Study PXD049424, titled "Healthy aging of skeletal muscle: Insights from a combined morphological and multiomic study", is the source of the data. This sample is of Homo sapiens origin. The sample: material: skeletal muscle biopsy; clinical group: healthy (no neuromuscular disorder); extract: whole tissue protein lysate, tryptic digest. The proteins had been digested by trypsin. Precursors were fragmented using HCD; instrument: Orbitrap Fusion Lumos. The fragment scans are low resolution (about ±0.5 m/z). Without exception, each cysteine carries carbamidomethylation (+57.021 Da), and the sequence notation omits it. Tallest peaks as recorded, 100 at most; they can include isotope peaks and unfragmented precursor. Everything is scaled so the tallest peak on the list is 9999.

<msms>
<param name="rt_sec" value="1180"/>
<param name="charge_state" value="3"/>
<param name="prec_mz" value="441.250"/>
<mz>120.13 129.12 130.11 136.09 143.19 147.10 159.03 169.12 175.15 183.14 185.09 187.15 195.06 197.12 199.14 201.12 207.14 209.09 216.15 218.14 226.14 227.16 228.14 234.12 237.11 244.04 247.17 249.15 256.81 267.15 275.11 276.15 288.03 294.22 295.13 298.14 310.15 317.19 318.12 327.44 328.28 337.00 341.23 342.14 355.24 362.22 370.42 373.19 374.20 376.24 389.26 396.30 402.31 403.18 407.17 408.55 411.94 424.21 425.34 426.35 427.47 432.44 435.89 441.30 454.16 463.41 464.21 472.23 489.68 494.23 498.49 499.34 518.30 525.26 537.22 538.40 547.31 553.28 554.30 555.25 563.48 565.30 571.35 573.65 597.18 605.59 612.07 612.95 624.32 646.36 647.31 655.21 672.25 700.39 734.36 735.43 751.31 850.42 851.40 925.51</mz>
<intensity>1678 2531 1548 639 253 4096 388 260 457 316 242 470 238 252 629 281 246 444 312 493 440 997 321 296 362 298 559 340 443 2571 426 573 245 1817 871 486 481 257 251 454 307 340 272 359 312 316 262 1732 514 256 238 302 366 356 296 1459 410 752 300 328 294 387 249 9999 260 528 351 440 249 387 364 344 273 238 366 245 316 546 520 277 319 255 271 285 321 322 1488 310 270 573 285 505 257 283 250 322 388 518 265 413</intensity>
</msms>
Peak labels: 147.10 y_1 +K, 276.15 y_2 +E, 373.19 y_3 +P, 187.15 y_3²⁺, 472.23 y_4 +V, 571.35 y_5 +V, 700.39 y_6 +E, 925.51 y_8 +PK, 463.41 y_8²⁺, 563.48 y_10²⁺ +EA, 612.07 y_11²⁺ +P, 408.55 y_11³⁺, 197.12 b_2 +VP, 494.23 b_5 +EAP, 751.31 b_7 +KE, 850.42 b_8 +V, 129.12 y_1-H2O, 553.28 y_5-H2O, 169.12 a_2, 298.14 a_3, 374.20 y_3 13C, 851.40 b_8 13C
Leading candidate: VPEAPKEVVPEK (prob. 99%)
Modifications: none
Chemical formula: C60H100N14O19
Cleavages seen: 10 of 11
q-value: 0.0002
Protein: Titin (TTN, Q8WZ42)
Stretches of unproven order: E3-A4